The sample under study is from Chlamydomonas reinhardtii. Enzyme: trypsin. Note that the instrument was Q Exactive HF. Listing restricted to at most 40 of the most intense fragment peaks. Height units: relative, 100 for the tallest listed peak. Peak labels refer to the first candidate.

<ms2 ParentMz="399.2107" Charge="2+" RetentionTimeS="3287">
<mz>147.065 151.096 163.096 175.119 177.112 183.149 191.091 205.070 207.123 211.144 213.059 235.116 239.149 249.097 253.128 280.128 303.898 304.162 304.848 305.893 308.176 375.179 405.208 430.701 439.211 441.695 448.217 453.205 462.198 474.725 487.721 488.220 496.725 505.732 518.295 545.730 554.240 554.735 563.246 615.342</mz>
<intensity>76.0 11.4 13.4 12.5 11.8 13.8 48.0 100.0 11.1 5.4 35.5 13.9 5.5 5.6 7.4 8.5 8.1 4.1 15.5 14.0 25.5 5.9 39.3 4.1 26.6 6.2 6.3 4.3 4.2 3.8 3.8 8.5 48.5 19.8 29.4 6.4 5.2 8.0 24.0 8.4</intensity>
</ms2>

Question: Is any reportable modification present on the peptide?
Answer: Yes. Present: cyclisation to pyroglutamate on the N-terminus.

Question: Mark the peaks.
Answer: 175.119 y(1) | 304.162 y(2) | 405.208 y(3) | 518.295 y(4) | 615.342 y(5) | 308.176 y(5)++ | 280.128 b(3)

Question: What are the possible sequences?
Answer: [-17.0265]-QAPLTER [very strong, 99%]

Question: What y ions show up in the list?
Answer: y1, y2, y3, y4 and y5.